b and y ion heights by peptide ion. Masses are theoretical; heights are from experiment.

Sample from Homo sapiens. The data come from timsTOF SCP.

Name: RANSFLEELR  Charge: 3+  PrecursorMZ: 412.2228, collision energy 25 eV
288.20:31% <y2>
342.19:40% <b3>
417.25:79% <y3>
504.26:42% <y8 2+>
546.29:100% <y4>
576.29:42% <b5>
659.37:46% <y5>
689.37:26% <b6>

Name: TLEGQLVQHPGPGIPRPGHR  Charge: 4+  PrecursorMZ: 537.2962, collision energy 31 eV
215.14:36% <b2>
360.21:7% <y6 2+>
416.75:37% <y7 2+>
445.26:70% <y8 2+>
466.25:39% <y4>
493.79:66% <y9 2+>
522.30:46% <y10 2+>
529.26:41% <b5>
552.30:31% <b10 2+>
570.82:100% <y11 2+>
639.35:62% <y12 2+>
642.35:53% <b6>
657.84:30% <b13 2+>
703.38:93% <y13 2+>
719.41:7% <y6>
752.92:53% <y14 2+>
832.49:51% <y7>
873.49:45% <y16 2+>
966.52:51% <y18 2+>
986.56:34% <y9>
1043.59:45% <y10>
1140.64:24% <y11>
1524.82:22% <b15>

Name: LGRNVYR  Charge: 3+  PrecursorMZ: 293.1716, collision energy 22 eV
338.18:55% <y2>
382.71:100% <y6 2+>
437.25:51% <y3>
441.26:88% <b4>
551.29:93% <y4>

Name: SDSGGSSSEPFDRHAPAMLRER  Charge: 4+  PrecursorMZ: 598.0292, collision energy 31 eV
203.07:69% <b2>
290.10:94% <b3>
304.16:19% <y2>
404.14:24% <b5>
436.74:71% <y7 2+>
472.26:66% <y8 2+>
578.21:51% <b7>
618.84:51% <y10 2+>
676.35:23% <y11 2+>
704.39:24% <y5>
775.42:20% <y6>
798.41:100% <y13 2+>
862.94:49% <y14 2+>
1080.57:36% <y9>

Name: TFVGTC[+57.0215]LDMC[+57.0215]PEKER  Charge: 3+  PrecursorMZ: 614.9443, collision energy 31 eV
249.12:51% <b2>
348.19:54% <b3>
405.21:21% <b4>
409.69:33% <y6 2+>
432.26:26% <y3>
506.26:22% <b5>
532.73:52% <y8 2+>
561.30:18% <y4>
589.27:27% <y9 2+>
658.35:50% <y5>
669.29:47% <y10 2+>
719.81:27% <y11 2+>
748.32:100% <y12 2+>
797.85:49% <y13 2+>
818.38:52% <y6>
871.39:28% <y14 2+>
949.42:18% <y7>
1064.45:9% <y8>
1177.53:11% <y9>

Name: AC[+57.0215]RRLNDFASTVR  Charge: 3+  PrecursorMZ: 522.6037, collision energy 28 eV
272.64:60% <b4 2+>
274.19:49% <y2>
329.18:52% <b5 2+>
375.24:29% <y3>
386.21:38% <b6 2+>
388.18:31% <b3>
443.72:100% <b7 2+>
462.27:73% <y4>
517.25:58% <b8 2+>
533.30:95% <y5>
589.82:65% <y10 2+>
596.29:39% <b10 2+>
646.81:38% <b11 2+>
657.36:54% <b5>
680.37:50% <y6>
696.35:58% <b12 2+>
771.40:20% <b6>
795.40:33% <y7>

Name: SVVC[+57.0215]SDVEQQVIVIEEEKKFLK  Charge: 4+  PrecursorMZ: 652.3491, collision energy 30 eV
260.20:55% <y2>
286.18:87% <b3>
407.27:65% <y3>
446.21:68% <b4>
533.24:60% <b5>
535.36:65% <y4>
582.34:52% <y9 2+>
631.87:70% <y10 2+>
648.27:61% <b6>
663.46:29% <y5>
688.41:98% <y11 2+>
737.95:27% <y12 2+>
747.33:50% <b7>
801.98:63% <y13 2+>
866.01:100% <y14 2+>
876.38:43% <b8>
1037.58:75% <y17 2+>
1050.58:27% <y8>
1132.49:24% <b10>
1163.67:24% <y9>

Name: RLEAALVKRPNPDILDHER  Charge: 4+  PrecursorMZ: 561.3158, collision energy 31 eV
278.63:28% <y4 2+>
304.16:37% <y2>
335.17:40% <y5 2+>
391.71:42% <y6 2+>
399.24:33% <b3>
441.22:100% <y3>
449.22:33% <y7 2+>
470.27:57% <b4>
497.75:29% <y8 2+>
519.33:57% <b9 2+>
541.31:45% <b5>
556.25:57% <y4>
624.88:43% <b11 2+>
654.39:28% <b6>
669.33:71% <y5>
681.35:42% <y11 2+>
730.92:66% <b13 2+>
745.40:30% <y12 2+>
753.46:19% <b7>
782.42:13% <y6>
787.46:28% <b14 2+>
794.93:30% <y13 2+>
851.47:26% <y14 2+>
897.44:4% <y7>
994.50:23% <y8>

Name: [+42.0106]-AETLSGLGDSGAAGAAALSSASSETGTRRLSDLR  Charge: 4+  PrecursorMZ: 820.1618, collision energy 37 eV
243.10:53% <b2>
288.20:92% <y2>
344.15:91% <b3>
403.23:59% <y3>
457.23:100% <b4>
544.26:29% <b5>
601.28:44% <b6>
603.35:22% <y5>
652.36:42% <y11 2+>
739.39:67% <y13 2+>
771.39:36% <b8>
861.94:71% <y16 2+>
918.48:54% <y17 2+>
954.00:89% <y18 2+>
1089.07:27% <y22 2+>

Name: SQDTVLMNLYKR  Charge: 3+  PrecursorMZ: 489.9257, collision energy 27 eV
303.21:35% <y2>
331.12:34% <b3>
347.21:24% <y5 2+>
412.73:41% <y6 2+>
432.17:38% <b4>
466.28:48% <y3>
469.27:100% <y7 2+>
518.80:60% <y8 2+>
569.33:37% <y9 2+>
579.36:15% <y4>
626.84:43% <y10 2+>
644.33:15% <b6>
693.40:31% <y5>
824.44:30% <y6>
937.53:26% <y7>

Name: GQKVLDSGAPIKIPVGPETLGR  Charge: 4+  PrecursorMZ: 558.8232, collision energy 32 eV
314.18:35% <b3>
336.69:39% <y6 2+>
345.22:29% <y3>
413.25:68% <b4>
414.73:32% <y8 2+>
428.73:51% <b9 2+>
446.27:100% <y4>
477.26:46% <b10 2+>
526.33:39% <b5>
575.31:63% <y5>
583.85:47% <y11 2+>
654.39:40% <b13 2+>
672.37:44% <y6>
688.92:30% <y13 2+>
702.91:29% <b14 2+>
724.44:18% <y14 2+>
728.39:42% <b7>
729.39:29% <y7>
752.95:30% <y15 2+>
785.42:29% <b8>
828.46:20% <y8>
856.45:16% <b9>
925.51:34% <y9>
1038.59:32% <y10>
1066.59:12% <b11>

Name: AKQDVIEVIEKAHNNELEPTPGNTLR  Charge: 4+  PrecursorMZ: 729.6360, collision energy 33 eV
288.20:37% <y2>
328.19:35% <b6 2+>
328.20:18% <b3>
329.19:56% <y6 2+>
389.25:20% <y3>
392.71:35% <b7 2+>
428.24:94% <y8 2+>
442.25:29% <b8 2+>
443.22:23% <b4>
498.79:34% <b9 2+>
503.29:30% <y4>
542.29:24% <b5>
560.32:29% <y5>
563.31:23% <b10 2+>
627.36:31% <b11 2+>
655.38:31% <b6>
657.37:100% <y6>
731.41:15% <b13 2+>
758.42:14% <y7>
784.42:14% <b7>
831.91:24% <y15 2+>
855.47:73% <y8>
883.49:19% <b8>
960.48:33% <y17 2+>
966.51:33% <b17 2+>
984.51:16% <y9>
996.57:28% <b9>
1017.02:46% <y18 2+>
1031.03:14% <b18 2+>
1125.61:7% <b10>
1130.08:24% <b20 2+>

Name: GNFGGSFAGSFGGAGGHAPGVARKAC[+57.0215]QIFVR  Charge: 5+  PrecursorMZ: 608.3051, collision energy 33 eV
319.14:22% <b3>
421.26:17% <y3>
433.18:38% <b5>
511.28:100% <y8 2+>
520.22:40% <b6>
534.34:31% <y4>
624.85:50% <y10 2+>
662.40:18% <y5>
702.90:34% <y12 2+>
751.42:55% <y13 2+>
786.94:67% <y14 2+>
795.34:70% <b9>
822.43:17% <y6>
855.47:8% <y15 2+>
883.98:37% <y16 2+>
893.47:20% <y7>
912.49:8% <y17 2+>
976.52:62% <y19 2+>
1005.03:69% <y20 2+>
1021.56:15% <y8>

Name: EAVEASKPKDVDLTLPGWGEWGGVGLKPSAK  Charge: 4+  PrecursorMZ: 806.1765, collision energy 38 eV
201.09:63% <b2>
300.16:63% <b3>
305.18:42% <y3>
350.72:100% <y7 2+>
358.18:34% <b7 2+>
402.23:42% <y4>
429.20:56% <b4>
457.28:63% <y10 2+>
500.24:83% <b5>
528.27:56% <b10 2+>
530.33:19% <y5>
550.32:66% <y11 2+>
577.81:89% <b11 2+>
587.27:71% <b6>
635.32:29% <b12 2+>
643.35:63% <y13 2+>
643.41:21% <y6>
691.86:59% <b13 2+>
700.44:49% <y7>
715.36:24% <b7>
736.39:49% <y14 2+>
742.39:49% <b14 2+>
764.90:46% <y15 2+>
798.93:44% <b15 2+>
799.50:30% <y8>
812.41:37% <b8>
813.43:66% <y16 2+>
856.53:67% <y9>
869.97:52% <y17 2+>
913.55:68% <y10>
969.00:48% <b18 2+>
1099.63:23% <y11>
1228.67:7% <y12>